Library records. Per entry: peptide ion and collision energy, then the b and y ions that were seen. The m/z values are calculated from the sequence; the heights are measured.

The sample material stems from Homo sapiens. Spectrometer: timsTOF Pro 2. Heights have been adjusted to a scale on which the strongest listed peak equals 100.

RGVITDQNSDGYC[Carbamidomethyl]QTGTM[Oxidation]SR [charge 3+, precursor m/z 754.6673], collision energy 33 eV
313.198 24.9% b3
442.733 62.9% b8^2
478.700 100.0% y8^2
567.255 47.3% y5
572.273 80.2% b11^2
642.357 33.8% b6
668.303 44.7% y6
770.416 46.4% b7
884.458 63.7% b8
956.392 46.4% y8
971.490 35.9% b9
1086.517 47.3% b10
1143.539 51.1% b11
1176.477 44.3% y10
1306.602 30.8% b12

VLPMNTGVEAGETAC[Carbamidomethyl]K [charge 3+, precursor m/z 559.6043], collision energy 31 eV
213.160 23.5% b2
307.143 24.0% y2
368.668 28.7% y7^2
378.181 12.5% y3
441.253 21.2% b4
479.228 20.2% y4
555.296 12.5% b5
608.271 15.4% y5
656.344 13.3% b6
665.292 100.0% y6
684.300 21.6% y13^2
713.365 18.8% b7
732.827 47.0% y14^2
736.329 17.4% y7
789.369 11.9% y15^2
812.433 13.4% b8
865.372 20.0% y8
941.476 18.5% b9
964.440 17.6% y9
1021.462 11.9% y10
1122.510 4.0% y11
1236.552 1.3% y12

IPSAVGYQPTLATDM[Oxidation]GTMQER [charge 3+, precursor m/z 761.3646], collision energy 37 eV
369.213 76.2% b4
432.220 45.0% y3
468.282 37.1% b5
525.303 57.4% b6
542.724 98.5% y9^2
563.261 100.0% y4
578.242 81.2% y10^2
664.308 62.4% y5
688.366 76.2% b7
721.330 58.9% y6
733.834 85.2% y13^2
816.425 84.2% b8
868.365 44.1% y7
983.392 17.3% y8
1014.525 66.4% b10
1084.440 88.1% y9
1127.609 58.4% b11
1155.477 35.2% y10
1299.694 57.4% b13

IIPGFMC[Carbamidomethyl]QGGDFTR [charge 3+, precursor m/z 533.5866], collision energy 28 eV
227.175 24.7% b2
423.235 30.9% y3
470.701 46.4% y8^2
538.262 36.1% y4
595.283 21.0% y5
638.266 30.2% y11^2
652.305 100.0% y6
659.359 39.0% b6
686.792 31.8% y12^2
780.363 28.6% y7
819.389 14.1% b7
940.394 20.2% y8
1071.435 12.6% y9
1218.503 20.2% y10
1275.525 14.3% y11